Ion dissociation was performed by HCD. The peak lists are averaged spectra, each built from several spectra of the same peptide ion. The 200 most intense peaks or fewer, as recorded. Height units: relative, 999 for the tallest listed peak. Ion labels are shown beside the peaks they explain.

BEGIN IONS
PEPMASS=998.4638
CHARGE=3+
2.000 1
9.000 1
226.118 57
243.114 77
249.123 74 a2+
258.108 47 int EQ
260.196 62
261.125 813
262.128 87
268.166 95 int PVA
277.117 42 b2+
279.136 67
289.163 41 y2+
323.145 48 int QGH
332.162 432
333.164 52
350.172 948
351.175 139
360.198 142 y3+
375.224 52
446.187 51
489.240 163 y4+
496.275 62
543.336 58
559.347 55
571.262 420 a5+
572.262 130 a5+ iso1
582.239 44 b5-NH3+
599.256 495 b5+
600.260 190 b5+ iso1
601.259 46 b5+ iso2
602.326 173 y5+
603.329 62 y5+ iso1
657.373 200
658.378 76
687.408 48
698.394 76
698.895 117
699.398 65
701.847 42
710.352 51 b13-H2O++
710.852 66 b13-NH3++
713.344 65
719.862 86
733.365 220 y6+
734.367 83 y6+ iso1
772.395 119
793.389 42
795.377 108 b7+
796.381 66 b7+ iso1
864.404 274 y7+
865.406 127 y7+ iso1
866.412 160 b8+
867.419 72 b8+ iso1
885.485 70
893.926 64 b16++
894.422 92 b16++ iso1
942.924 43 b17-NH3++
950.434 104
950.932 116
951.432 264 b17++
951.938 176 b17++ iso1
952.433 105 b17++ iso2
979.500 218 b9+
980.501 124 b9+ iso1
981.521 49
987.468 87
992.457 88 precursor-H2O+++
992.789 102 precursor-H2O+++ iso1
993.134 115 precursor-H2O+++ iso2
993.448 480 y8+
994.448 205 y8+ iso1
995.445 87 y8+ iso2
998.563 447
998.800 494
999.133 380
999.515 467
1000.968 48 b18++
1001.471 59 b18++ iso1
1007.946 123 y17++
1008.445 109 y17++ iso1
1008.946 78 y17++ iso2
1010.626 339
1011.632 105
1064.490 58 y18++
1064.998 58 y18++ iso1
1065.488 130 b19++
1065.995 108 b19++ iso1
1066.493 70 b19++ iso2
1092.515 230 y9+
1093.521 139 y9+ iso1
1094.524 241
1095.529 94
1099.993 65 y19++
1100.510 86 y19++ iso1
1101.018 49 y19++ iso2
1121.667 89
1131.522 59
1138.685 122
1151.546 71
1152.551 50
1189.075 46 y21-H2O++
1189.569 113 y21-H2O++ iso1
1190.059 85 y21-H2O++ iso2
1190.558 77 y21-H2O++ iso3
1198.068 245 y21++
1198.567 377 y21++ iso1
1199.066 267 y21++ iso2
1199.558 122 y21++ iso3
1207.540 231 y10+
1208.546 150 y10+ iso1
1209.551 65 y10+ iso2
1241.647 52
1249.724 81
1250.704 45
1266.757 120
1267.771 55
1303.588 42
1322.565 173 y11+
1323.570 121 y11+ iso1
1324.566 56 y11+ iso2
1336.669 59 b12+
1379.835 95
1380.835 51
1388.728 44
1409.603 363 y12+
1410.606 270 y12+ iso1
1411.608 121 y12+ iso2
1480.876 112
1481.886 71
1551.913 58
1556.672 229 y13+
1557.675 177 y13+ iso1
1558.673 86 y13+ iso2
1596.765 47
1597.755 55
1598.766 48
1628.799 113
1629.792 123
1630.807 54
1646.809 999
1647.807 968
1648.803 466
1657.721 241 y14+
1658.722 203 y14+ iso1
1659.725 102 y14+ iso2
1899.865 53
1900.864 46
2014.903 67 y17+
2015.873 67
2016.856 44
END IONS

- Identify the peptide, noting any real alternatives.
  FEQGHPVALNGK(+58.01)TFSDDVEMMLEANR
P(correct): 0.99

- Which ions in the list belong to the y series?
  y2, y3, y4, y5, y6, y7, y8, y9, y10, y11, y12, y13, y14, y17, y18, y19 and y21.

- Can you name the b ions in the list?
  b2, b5, b7, b8, b9, b12, b16, b17, b18 and b19.

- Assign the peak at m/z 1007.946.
  The ion observed at m/z 1007.946 is y17++. It represents the last 17 residues (NGKTFSDDVEMMLEANR), charge 2+.

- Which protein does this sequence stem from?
  Argininosuccinate synthase (argG, P0A6E4), residues 241 to 266.